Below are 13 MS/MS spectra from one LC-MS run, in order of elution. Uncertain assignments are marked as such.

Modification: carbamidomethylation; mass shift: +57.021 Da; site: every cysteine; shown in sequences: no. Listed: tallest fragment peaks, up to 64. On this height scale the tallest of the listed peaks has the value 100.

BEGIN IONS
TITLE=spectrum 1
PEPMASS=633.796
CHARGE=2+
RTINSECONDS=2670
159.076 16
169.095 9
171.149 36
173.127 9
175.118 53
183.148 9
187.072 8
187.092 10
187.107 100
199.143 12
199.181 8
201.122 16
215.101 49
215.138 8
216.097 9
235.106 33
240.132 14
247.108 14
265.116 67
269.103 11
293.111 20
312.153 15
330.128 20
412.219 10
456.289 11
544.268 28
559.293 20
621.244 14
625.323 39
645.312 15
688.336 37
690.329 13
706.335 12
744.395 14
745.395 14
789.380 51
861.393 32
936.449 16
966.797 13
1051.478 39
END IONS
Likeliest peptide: DVDFTEQQQR picked at isotope +1 (99%)
Monoisotopic mass: 1264.5684 Da; Precursor neutral mass: 1265.577 Da (M+1 peak); Order taken from the database: D1-V2
Fragment annotation: y1 at 175.12, y4 at 559.29, y5 at 688.34, y6 at 789.38, y7 at 936.45, y8 at 1051.48, b2 at 215.10, b3 at 330.13, a2 at 187.11

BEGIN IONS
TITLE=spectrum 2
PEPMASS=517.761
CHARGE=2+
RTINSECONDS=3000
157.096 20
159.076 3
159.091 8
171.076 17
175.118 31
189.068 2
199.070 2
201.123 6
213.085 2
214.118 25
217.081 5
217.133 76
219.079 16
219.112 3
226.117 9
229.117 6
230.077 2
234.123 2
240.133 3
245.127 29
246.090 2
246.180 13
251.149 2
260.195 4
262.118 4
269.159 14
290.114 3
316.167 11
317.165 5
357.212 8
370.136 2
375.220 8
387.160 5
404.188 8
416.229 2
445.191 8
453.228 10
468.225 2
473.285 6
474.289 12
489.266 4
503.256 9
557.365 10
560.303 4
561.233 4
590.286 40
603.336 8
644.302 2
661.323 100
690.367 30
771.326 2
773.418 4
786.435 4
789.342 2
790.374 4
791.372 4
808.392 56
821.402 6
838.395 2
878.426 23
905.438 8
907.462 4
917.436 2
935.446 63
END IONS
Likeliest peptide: GAPFASVNDR picked at isotope +1 (90%)
Monoisotopic mass: 1032.4989 Da; Precursor neutral mass: 1033.507 Da (M+1 peak); Order taken from the database: G1-A2, N8-D9
Fragment annotation: y1 at 175.12, y3 at 404.19, y4 at 503.26, y5 at 590.29, y6 at 661.32, y7 at 808.39, y8 at 905.44, y8(2+) at 453.23, b3 at 226.12, y3-NH3 at 387.16, y6-NH3 at 644.30, y7-H2O at 790.37, y7-NH3 at 791.37, int(APF) at 316.17

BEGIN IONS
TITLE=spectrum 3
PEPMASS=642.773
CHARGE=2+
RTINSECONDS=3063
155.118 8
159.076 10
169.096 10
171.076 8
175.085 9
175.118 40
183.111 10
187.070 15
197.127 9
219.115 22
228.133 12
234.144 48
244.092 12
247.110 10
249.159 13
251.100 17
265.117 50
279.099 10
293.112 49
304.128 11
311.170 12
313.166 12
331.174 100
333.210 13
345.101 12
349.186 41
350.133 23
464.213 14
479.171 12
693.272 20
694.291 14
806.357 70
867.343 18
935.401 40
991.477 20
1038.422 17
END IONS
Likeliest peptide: ADYEINDDW(+15.99)K (75%)
Precursor neutral mass: 1283.531 Da
Fragment annotation: y2 at 349.19, y3 at 464.21, y5 at 693.27, y6 at 806.36, y7 at 935.40, b2 at 187.07, b3 at 350.13, b4 at 479.17, y2-H2O at 331.17, a2 at 159.08, int(NDD) at 345.10

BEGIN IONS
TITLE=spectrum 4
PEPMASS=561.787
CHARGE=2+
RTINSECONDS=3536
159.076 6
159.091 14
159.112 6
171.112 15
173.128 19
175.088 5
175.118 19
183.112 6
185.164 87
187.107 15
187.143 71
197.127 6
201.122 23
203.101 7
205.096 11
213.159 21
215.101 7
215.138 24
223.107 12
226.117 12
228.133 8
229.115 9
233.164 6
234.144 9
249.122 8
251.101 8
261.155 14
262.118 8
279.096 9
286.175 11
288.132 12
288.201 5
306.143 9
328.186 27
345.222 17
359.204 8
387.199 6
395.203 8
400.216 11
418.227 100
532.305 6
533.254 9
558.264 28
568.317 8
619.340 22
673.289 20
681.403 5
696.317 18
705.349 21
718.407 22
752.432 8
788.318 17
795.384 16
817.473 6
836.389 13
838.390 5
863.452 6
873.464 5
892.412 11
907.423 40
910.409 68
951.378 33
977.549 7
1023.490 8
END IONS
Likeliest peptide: TIAMGSTDGLR picked at isotope +1 (99%)
Monoisotopic mass: 1120.5547 Da; Precursor neutral mass: 1121.559 Da (M+1 peak); Order taken from the database: T1-I2, G5-D8
Fragment annotation: y1 at 175.12, y2 at 288.20, y3 at 345.22, y7 at 705.35, y8 at 836.39, y9 at 907.42, b2 at 215.14, b3 at 286.18, b2-H2O at 197.13, a2 at 187.14

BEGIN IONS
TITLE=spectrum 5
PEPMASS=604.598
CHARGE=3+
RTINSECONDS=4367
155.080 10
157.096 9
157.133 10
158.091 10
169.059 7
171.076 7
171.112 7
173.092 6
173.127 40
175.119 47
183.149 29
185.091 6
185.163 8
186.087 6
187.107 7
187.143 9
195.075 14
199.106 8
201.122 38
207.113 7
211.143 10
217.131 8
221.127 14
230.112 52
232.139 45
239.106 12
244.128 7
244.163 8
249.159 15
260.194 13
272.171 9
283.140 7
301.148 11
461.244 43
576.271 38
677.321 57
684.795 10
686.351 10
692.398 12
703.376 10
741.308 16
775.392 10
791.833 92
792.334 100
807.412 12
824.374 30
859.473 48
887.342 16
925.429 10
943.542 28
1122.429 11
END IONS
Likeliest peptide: TQTNASFDTFTDTQGR plus a sodium ion in place of a proton (+21.982 Da), site not determined (90%)
Precursor neutral mass: 1810.772 Da
Fragment annotation: y1 at 175.12, y2 at 232.14, y4 at 461.24, y5 at 576.27, y6 at 677.32, y7 at 824.37, y8 at 925.43, y13(2+) at 741.31, y14(2+) at 791.83, b2 at 230.11, b8 at 887.34, y1-NH3 at 158.09, int(NA) at 186.09, y14(2+)+i at 792.33

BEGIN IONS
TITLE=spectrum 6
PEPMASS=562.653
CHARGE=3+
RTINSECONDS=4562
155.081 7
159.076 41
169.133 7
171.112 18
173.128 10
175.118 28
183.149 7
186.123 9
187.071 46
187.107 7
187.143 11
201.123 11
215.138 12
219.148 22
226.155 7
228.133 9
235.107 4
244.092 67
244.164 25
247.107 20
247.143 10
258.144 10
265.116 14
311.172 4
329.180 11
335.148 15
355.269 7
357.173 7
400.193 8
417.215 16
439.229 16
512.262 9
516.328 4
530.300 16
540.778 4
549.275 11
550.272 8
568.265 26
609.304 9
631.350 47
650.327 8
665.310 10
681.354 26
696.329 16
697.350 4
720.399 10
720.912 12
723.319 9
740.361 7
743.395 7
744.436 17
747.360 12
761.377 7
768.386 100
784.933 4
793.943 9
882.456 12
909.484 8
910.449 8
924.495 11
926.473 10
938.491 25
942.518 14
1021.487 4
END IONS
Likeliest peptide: VFLRPGNGTITINQR (99%)
Monoisotopic mass: 1684.9373 Da; Precursor neutral mass: 1684.937 Da; Order taken from the database: L3-R4, P5-T9, N13-Q14
Fragment annotation: y1 at 175.12, y3 at 417.22, y4 at 530.30, y5 at 631.35, y6 at 744.44, y13(2+) at 720.40, y14(2+) at 793.94, b2 at 247.14, b4 at 516.33, b9 at 942.52, y3-NH3 at 400.19, y14-H2O(2+) at 784.93, b9-H2O at 924.50, a2 at 219.15, int(TIN-H2O) at 311.17, int(TIN) at 329.18

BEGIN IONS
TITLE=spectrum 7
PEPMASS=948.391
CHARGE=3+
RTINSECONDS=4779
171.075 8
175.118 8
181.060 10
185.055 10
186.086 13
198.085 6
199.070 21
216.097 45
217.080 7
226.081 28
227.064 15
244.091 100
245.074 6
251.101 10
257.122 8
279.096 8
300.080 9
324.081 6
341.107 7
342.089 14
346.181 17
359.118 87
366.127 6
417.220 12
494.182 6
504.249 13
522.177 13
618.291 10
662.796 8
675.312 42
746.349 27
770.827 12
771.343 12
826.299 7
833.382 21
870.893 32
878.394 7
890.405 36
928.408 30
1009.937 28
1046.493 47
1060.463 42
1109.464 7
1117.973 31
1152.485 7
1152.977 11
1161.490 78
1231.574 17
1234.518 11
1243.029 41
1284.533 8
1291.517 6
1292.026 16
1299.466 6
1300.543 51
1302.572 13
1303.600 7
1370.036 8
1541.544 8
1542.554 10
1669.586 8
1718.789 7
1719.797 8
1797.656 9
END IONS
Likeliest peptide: NEDYSDTYDSLSEAGQVGGSAGNSAGGGR plus a sodium ion in place of a proton (+21.982 Da), site not determined (90%)
Precursor neutral mass: 2842.151 Da
Fragment annotation: y1 at 175.12, y4 at 346.18, y5 at 417.22, y6 at 504.25, y7 at 618.29, y8 at 675.31, y9 at 746.35, y10 at 833.38, y11 at 890.41, y13 at 1046.49, y15 at 1231.57, y18(2+) at 770.83, y20(2+) at 870.89, y21(2+) at 928.41, y22(2+) at 1009.94, y23(2+) at 1060.46, y24(2+) at 1117.97, y25(2+) at 1161.49, y26(2+) at 1243.03, y27(2+) at 1300.54, b2 at 244.09, b3 at 359.12, b4 at 522.18, b13 at 1541.54, b15 at 1669.59, b16 at 1797.66, y24-NH3(2+) at 1109.46, y25-H2O(2+) at 1152.49, y25-NH3(2+) at 1152.98, y26-NH3(2+) at 1234.52, y27-H2O(2+) at 1291.52, y27-NH3(2+) at 1292.03, b2-H2O at 226.08, b2-NH3 at 227.06, b3-H2O at 341.11, b3-NH3 at 342.09, a2 at 216.10, a4 at 494.18, int(GQ) at 186.09, int(DT-H2O) at 199.07, int(DT) at 217.08, int(ED) at 245.07, int(YS) at 251.10, int(AGQ) at 257.12, int(DY) at 279.10, int(DYS) at 366.13, b13+i at 1542.55

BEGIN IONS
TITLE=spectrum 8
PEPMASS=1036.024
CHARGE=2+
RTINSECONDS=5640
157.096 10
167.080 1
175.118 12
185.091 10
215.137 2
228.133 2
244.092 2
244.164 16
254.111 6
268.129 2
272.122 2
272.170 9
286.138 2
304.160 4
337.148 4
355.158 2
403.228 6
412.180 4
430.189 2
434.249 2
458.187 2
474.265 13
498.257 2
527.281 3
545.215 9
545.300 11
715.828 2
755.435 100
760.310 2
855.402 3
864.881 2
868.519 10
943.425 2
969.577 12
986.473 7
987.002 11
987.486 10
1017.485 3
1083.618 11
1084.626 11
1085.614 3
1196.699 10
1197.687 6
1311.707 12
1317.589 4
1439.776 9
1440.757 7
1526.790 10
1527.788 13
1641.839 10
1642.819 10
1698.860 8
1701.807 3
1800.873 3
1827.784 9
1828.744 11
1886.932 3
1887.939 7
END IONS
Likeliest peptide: SPSTGN(+0.98)SQDLNTIPIAAVER (90%); else SPSTGNSQ(+0.98)DLNTIPIAAVER (5%)
The doubt is over which residue is modified.
Monoisotopic mass: 2070.0229 Da; Precursor neutral mass: 2070.033 Da; Order taken from the database: S1-P2, P14-I15
Fragment annotation (top candidate): y1 at 175.12, y2 at 304.16, y3 at 403.23, y4 at 474.27, y5 at 545.30, y7 at 755.44, y8 at 868.52, y9 at 969.58, y10 at 1083.62, y11 at 1196.70, y12 at 1311.71, y13 at 1439.78, y14 at 1526.79, y15 at 1641.84, y16 at 1698.86, y18 at 1886.93, b2 at 185.09, b3 at 272.12, b5 at 430.19, b6 at 545.22, b8 at 760.31, b2-H2O at 167.08, b3-H2O at 254.11, b4-H2O at 355.16, b5-H2O at 412.18, a2 at 157.10, int(TI) at 215.14, int(LN) at 228.13, int(QD) at 244.09, int(PST-H2O) at 268.13, int(PST) at 286.14, int(PSTGN(+0.98)) at 458.19, y10+i at 1084.63, y14+i at 1527.79

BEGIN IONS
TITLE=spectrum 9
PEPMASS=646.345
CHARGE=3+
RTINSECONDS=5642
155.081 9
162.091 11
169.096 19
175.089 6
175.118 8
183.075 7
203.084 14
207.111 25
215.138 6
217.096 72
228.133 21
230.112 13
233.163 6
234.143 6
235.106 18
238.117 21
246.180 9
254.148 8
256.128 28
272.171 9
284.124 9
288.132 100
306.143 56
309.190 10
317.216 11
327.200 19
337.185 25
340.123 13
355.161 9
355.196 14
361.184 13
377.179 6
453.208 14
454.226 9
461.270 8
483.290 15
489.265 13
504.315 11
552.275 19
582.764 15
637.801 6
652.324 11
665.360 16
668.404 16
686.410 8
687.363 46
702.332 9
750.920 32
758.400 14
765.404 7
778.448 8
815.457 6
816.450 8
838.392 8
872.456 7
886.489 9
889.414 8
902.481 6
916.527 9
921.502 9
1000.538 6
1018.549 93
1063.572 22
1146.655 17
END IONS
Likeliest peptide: DSHLVILN(+0.98)GNLAPEGAVSK picked at isotope +2 (75%); else DSHLVILNGN(+0.98)LAPEGAVSK picked at isotope +2 (15%)
Precursor neutral mass: 1936.013 Da (M+2 peak)
Fragment annotation (top candidate): y2 at 234.14, y5 at 461.27, y7 at 687.36, y8 at 758.40, b3 at 340.12, b4 at 453.21, b5 at 552.28, b6 at 665.36, b7 at 778.45

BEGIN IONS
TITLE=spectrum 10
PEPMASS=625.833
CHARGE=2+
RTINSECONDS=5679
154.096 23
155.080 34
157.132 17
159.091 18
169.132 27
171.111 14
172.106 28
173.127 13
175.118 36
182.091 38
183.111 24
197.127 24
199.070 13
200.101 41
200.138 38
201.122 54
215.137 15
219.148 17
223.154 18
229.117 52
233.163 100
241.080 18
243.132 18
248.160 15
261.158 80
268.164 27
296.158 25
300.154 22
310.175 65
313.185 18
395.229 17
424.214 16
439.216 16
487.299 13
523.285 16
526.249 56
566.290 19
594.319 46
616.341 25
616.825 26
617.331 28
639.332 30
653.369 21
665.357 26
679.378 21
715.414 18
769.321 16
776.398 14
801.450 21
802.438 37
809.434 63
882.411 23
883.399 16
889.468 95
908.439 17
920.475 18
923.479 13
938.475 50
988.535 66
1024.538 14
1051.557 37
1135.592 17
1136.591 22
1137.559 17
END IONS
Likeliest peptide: IDLDQAAGAFTK picked at isotope +1 (85%)
Monoisotopic mass: 1248.6350 Da; Precursor neutral mass: 1249.651 Da (M+1 peak); Order taken from the database: I1-D2, D4-Q5, G8-A9, T11-K12
Fragment annotation: y2 at 248.16, y3 at 395.23, y5 at 523.29, y6 at 594.32, y7 at 665.36, y9 at 908.44, b2 at 229.12, y8-NH3 at 776.40, b4-H2O at 439.22, a2 at 201.12

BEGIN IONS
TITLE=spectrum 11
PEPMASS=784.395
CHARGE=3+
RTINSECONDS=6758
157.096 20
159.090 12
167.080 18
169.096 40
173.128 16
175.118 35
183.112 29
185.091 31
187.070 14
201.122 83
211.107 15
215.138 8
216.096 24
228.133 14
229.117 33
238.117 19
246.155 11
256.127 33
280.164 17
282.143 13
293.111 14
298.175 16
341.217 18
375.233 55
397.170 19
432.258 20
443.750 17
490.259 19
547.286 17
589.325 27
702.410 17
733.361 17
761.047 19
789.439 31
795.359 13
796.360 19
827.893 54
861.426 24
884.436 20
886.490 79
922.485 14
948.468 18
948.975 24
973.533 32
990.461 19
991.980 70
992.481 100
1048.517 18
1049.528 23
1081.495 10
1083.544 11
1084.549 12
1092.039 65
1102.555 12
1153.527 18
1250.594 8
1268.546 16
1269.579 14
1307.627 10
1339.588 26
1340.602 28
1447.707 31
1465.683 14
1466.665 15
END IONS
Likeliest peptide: APSLSQIGLGSTDESPSLVDTVR with a sodium ion in place of a proton (+21.982 Da); the site is not settled (90%)
Precursor neutral mass: 2350.163 Da
Fragment annotation: y1 at 175.12, y3 at 375.23, y4 at 490.26, y5 at 589.33, y6 at 702.41, y7 at 789.44, y8 at 886.49, y8(2+) at 443.75, y9 at 973.53, y16(2+) at 827.89, y17(2+) at 884.44, y18(2+) at 948.47, y19(2+) at 991.98, y20(2+) at 1048.52, y21(2+) at 1092.04, b2 at 169.10, b3 at 256.13, b15 at 1465.68, y10-H2O at 1084.55, y14-H2O at 1466.67, b3-H2O at 238.12, a3 at 228.13, int(PS-CO) at 157.10, int(PS-H2O) at 167.08, int(SL-CO) at 173.13, int(SL-H2O) at 183.11, int(PS) at 185.09, int(SL) at 201.12, int(SQ) at 216.10, int(PSL-H2O) at 280.16, int(PSL) at 298.18, int(IGLG) at 341.22, y18(2+)+i at 948.98, y19(2+)+i at 992.48

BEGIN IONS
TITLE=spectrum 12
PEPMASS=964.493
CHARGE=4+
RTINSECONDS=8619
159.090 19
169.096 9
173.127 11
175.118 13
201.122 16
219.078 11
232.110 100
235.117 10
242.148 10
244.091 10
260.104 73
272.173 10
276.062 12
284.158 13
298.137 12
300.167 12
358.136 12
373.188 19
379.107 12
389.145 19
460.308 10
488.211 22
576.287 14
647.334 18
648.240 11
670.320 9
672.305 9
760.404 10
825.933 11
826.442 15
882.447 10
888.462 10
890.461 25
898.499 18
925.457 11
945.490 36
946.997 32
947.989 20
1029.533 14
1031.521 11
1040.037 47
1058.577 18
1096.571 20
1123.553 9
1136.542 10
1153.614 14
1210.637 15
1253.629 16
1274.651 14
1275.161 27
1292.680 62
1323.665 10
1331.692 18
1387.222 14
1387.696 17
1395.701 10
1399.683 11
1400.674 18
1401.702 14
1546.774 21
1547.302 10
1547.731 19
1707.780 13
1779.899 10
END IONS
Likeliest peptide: CVLDCITSLQNGADLLWIETEKPHIGQIAGMVNR picked at isotope +3 (95%)
Monoisotopic mass: 3850.9168 Da; Precursor neutral mass: 3853.943 Da (M+3 peak); Order taken from the database: C1-V2, I6-L9, G12-A13, D14-L15, T20-K22, P23-H24, G30-N33
Fragment annotation: y1 at 175.12, y5 at 576.29, y6 at 647.33, y7 at 760.40, y8 at 888.46, y9 at 945.49, y10 at 1058.58, y12 at 1292.68, y15(2+) at 825.93, y16 at 1779.90, y16(2+) at 890.46, y17(2+) at 947.00, y18(2+) at 1040.04, y19(2+) at 1096.57, y21(2+) at 1210.64, y23(2+) at 1274.65, y24(2+) at 1331.69, y25(2+) at 1395.70, b2 at 260.10, b3 at 373.19, b4 at 488.21, b5 at 648.24, b27(2+) at 1546.77, b27(3+) at 1031.52, y25-NH3(2+) at 1387.22, a2 at 232.11, int(SL-CO) at 173.13, int(SL) at 201.12, int(PH) at 235.12, int(LQ) at 242.15, int(GAD) at 244.09, int(LW-CO) at 272.17, int(DC) at 276.06, int(LW) at 300.17, int(NGAD) at 358.14, int(LDC) at 389.15, W immonium at 159.09, y23(2+)+i at 1275.16

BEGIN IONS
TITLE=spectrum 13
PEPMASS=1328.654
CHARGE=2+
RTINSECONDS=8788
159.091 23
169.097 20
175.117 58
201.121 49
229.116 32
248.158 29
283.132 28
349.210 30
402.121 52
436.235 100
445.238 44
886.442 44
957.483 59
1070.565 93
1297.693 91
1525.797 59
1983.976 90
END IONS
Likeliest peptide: DDNGISASELQDLGGIIASSLYSTTK picked at isotope +1 (90%)
Monoisotopic mass: 2654.2923 Da; Precursor neutral mass: 2655.293 Da (M+1 peak); Order taken from the database: D1-G4, I5-Q11, D12-L13, G14-I16, S19-Y22, T25-K26
Fragment annotation: y2 at 248.16, y3 at 349.21, y4 at 436.24, y8 at 886.44, y9 at 957.48, y10 at 1070.57, y13 at 1297.69, y15 at 1525.80, b4 at 402.12, int(IS) at 201.12, int(DL) at 229.12

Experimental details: Digestion of the proteins employed trypsin. Instrument = Q Exactive.